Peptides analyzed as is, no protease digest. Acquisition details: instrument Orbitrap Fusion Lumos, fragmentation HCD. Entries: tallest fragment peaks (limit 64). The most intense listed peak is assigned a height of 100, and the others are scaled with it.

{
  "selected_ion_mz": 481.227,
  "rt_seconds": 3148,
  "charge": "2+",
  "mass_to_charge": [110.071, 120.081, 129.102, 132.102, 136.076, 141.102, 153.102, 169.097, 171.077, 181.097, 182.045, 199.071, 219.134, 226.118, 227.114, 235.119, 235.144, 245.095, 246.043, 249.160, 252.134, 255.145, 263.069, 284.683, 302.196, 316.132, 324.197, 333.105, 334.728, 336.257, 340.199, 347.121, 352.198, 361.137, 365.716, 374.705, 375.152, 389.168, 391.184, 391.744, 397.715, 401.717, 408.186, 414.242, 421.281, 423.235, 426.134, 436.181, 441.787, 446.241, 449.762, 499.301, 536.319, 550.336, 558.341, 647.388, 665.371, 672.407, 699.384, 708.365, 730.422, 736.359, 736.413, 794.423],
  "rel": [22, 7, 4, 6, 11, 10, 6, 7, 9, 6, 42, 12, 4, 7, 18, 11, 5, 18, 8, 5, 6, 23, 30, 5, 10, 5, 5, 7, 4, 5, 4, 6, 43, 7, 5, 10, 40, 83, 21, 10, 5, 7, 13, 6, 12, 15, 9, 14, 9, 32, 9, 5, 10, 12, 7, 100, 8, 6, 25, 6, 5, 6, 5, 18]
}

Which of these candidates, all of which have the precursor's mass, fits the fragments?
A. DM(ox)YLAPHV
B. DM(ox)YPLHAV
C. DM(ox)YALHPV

Choice A, DM(ox)YLAPHV. Tally of matched b and y ions: 7 for A, 4 for B and 5 for C.

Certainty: near certain, 99%
Ion assignments: 110.071 (imm(H)) | 136.076 (imm(Y)) | 199.071 (b2-CH4SO) | 255.145 (y2) | 263.069 (b2) | 352.198 (y3) | 423.235 (y4) | 426.134 (b3) | 536.319 (y5) | 699.384 (y6)
Likely co-fragmented peptide: APM(ox)PPIIHA [z=2] - 169.097 (b2) | 227.114 (y2) | 316.132 (b3) | 340.199 (y3) | 550.336 (y5) | 647.388 (y6) | 794.423 (y7)